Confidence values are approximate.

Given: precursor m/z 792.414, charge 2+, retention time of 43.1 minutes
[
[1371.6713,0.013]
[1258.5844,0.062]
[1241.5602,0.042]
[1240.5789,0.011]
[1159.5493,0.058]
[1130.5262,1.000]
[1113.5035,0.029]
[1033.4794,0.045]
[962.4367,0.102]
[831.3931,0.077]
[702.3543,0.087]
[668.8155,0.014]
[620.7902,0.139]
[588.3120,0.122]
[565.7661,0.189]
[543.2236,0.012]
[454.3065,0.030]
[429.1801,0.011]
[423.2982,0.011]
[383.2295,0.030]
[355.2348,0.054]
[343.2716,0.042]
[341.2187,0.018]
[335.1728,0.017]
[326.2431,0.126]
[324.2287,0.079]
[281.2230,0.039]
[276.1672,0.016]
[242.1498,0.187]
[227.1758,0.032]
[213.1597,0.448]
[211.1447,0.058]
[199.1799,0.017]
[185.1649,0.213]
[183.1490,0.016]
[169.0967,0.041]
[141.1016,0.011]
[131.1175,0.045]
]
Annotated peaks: 276.1672: y2 | 588.3120: y5 | 702.3543: y6 | 831.3931: y7 | 962.4367: y8 | 1033.4794: y9 | 1130.5262: y10 | 565.7661: y10(2+) | 1258.5844: y11 | 1371.6713: y12 | 213.1597: b2 | 326.2431: b3 | 454.3065: b4 | 1113.5035: y10-17 | 1240.5789: y11-18 | 1241.5602: y11-17 | 620.7902: y11-18(2+) | 185.1649: a2 | 141.1016: internal PA-28 | 169.0967: internal PA | 199.1799: internal LL-28 | 227.1758: internal LL | 242.1498: internal LQ | 355.2348: internal LLQ | 429.1801: internal PAME | 543.2236: internal PAMEN
Assignment: VLLQPAMENPSQTR
Match confidence: secure
Modified residues: none | Formula: C67H114N20O22S | Calculated mass: 1582.8137 Da | Intensity explained: 88% | Backbone bonds with an ion: 9 of 13 | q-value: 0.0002 | Protein match: Transcobalamin-2 (TCN2, A0A8C0TJF2) | Taxon: Canis lupus

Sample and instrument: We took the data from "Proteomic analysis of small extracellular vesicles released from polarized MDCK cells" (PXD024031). The biological material was derived from Canis lupus familiaris. Sample details: strain: MDCK; material: small extracellular vesicles (100,000 g pellet) from conditioned medium; medium: culture medium without fetal bovine serum. The proteins had been digested by trypsin. Acquisition was done on Q Exactive.